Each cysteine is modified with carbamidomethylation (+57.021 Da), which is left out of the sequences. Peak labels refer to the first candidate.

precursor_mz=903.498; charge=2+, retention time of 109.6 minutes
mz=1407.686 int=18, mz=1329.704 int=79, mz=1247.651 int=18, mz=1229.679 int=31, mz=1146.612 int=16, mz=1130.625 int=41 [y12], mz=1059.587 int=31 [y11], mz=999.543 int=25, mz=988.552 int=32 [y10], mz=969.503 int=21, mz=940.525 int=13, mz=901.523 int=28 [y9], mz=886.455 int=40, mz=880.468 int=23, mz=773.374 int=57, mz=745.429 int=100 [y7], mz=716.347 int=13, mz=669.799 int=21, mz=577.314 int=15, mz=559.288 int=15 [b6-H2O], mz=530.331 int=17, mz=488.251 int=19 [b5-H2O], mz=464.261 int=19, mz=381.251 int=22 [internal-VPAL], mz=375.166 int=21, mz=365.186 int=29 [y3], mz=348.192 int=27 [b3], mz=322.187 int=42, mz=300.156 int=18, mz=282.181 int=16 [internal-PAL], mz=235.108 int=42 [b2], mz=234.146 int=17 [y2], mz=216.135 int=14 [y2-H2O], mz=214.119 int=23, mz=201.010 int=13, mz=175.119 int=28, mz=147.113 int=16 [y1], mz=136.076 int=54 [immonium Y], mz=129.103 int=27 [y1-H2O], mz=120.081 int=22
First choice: YALASAVAASGVPALVMSK (0.99)
Molecular formula: C81H136N20O24S
Calculated monoisotopic mass: 1804.9757 Da
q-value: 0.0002
From protein: Large ribosomal subunit protein uL4 C-terminal domain-containing protein (GEV33_014065, A0A8J6H6P5)
Residues: 139-157
Species: Tenebrio molitor

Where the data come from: Sampled organism(s): Tenebrio molitor. The sample: material: ovary; time: 1 days post-eclosion. The peptides come from proteins digested with trypsin. MS/MS on Q Exactive HF, fragmentation by HCD.